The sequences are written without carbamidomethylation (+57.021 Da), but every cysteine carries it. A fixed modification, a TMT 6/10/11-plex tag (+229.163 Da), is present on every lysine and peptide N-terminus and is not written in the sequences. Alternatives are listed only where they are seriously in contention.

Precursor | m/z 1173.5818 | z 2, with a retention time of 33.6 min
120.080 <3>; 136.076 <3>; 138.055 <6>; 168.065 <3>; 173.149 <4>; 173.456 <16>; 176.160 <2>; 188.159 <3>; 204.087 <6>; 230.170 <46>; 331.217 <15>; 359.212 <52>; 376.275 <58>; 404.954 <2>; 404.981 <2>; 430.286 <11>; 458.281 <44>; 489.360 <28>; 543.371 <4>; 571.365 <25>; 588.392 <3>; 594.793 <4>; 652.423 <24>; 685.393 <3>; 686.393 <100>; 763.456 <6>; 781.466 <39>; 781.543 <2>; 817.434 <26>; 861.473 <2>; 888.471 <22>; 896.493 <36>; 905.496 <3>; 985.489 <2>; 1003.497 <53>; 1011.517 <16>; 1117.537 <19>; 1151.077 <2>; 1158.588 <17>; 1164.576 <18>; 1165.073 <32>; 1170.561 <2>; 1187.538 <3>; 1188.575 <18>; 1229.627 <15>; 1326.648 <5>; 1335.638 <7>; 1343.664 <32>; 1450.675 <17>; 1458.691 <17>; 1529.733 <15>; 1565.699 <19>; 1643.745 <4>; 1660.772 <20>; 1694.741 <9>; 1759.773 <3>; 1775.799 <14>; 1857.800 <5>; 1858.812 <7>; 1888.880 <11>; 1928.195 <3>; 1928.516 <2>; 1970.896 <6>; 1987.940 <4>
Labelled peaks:
ion	m/z
y_1 +K	376.275
y_2 +L	489.360
y_3 +Y	652.423
y_4 +E	781.466
y_5 +D	896.493
y_6 +D	1011.517
y_7 +F	1158.588
y_8 +A	1229.627
y_9 +N	1343.664
y_10 +D	1458.691
y_11 +A	1529.733
y_12 +M	1660.772
y_13 +D	1775.799
y_14 +L	1888.880
y_15 +V	1987.940
b_1 +E	359.212
b_2 +V	458.281
b_3 +L	571.365
b_4 +D	686.393
b_5 +M	817.434
b_6 +A	888.471
b_7 +D	1003.497
b_8 +N	1117.537
b_9 +A	1188.575
b_10 +F	1335.638
b_11 +D	1450.675
b_12 +D	1565.699
b_13 +E	1694.741
b_14 +Y	1857.800
b_15 +L	1970.896
y_4-H2O	763.456
y_9-NH3	1326.648
y_12-NH3	1643.745
b_7-H2O	985.489
b_9-H2O	1170.561
a_1	331.217
a_2	430.286
a_3	543.371
parent-H2O²⁺	1164.576
parent-NH3²⁺	1165.073
immonium F	120.080
immonium Y	136.076
whole tag	230.170
b_14 iso1	1858.812
Possible peptides:
1) EVLDMADNAFDDEYLK (confidence 99%)
Monoisotopic mass: 2345.1503 Da
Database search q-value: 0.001
Organism: Homo sapiens
Measured neutral mass: 2345.149 Da

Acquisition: Species: Homo sapiens. The sample: material: sperm from semen; clinical group: normal. Digested with trypsin. Note that the data were acquired on Orbitrap Fusion with HCD fragmentation.